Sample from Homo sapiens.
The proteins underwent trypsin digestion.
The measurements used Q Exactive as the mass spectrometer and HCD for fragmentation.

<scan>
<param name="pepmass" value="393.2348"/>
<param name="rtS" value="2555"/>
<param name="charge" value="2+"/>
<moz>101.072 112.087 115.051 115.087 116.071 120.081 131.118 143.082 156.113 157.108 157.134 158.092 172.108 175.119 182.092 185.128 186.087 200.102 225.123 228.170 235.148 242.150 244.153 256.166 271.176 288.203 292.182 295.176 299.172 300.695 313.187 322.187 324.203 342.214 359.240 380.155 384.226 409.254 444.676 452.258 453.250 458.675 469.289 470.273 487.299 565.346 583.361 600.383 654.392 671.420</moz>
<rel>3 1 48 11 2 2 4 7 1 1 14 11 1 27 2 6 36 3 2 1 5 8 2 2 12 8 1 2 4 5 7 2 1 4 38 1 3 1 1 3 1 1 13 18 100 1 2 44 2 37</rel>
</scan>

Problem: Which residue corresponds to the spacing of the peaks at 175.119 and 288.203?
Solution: The gap comes to 113.084. The residue that fits is leucine or isoleucine (L/I), residue mass 113.084.

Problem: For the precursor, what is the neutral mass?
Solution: (m/z − 1.00728) × 2 = 784.455 Da.

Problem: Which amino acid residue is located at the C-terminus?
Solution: Arginine (R)

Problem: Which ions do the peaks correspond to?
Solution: y1 +R = 175.119; y2 +L = 288.203; y3 +A = 359.240; y4 +Q = 487.299; y4 2+ = 244.153; y5 +I = 600.383; y5 2+ = 300.695; y6 +A = 671.420; b1 +[+43.0058]-A = 115.051; b2 +A = 186.087; b3 +I = 299.172; y1-H2O = 157.108; y3-NH3 = 342.214; y4-H2O = 469.289; y4-NH3 = 470.273; y5-NH3 = 583.361; y5-NH3 2+ = 292.182; y6-NH3 = 654.392; a2 = 158.092; a3 = 271.176; p-H2O 2+ = 384.226; int(AI-CO) = 157.134; int(QA-CO) = 172.108; int(AI) = 185.128; int(QA) = 200.102; int(IQ) = 242.150; int(AIQ) = 313.187; imm. Q = 101.072; imm. R-NH3 = 112.087

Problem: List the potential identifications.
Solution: {"[+43.0058]-AAIQALR": "90%"}